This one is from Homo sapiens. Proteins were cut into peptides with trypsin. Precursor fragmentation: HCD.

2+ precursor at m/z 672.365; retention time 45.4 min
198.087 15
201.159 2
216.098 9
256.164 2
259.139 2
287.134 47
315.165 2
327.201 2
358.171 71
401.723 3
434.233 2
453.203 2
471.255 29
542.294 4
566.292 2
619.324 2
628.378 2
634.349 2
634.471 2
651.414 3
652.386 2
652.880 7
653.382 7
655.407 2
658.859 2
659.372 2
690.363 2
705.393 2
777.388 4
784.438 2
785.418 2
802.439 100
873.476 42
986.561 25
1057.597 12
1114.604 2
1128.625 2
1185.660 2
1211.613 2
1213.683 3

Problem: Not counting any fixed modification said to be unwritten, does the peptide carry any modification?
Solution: Yes, namely carbamylation on the N-terminus.

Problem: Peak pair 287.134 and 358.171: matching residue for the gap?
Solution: For a gap of 71.037, the match is alanine (A), with residue mass 71.037.

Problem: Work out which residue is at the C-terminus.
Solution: Arginine, R.

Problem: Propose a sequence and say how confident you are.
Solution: [Carbamyl]-TAAALAPASLTSAR
Confidence: 0.99
Other candidates: none in contention

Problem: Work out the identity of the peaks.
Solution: 802.439: y8, 358.171: b4, 287.134: b3, 873.476: y9, 471.255: b5, 986.561: y10, 198.087: b2-H2O, 1057.597: y11, 216.098: b2, 542.294: b6, 401.723: y8^2, 634.349: y6, 785.418: y8-NH3, 259.139: a3, 256.164: int. AAL, 705.393: y7, 434.233: y4, 1128.625: y12, 327.201: int. AAAL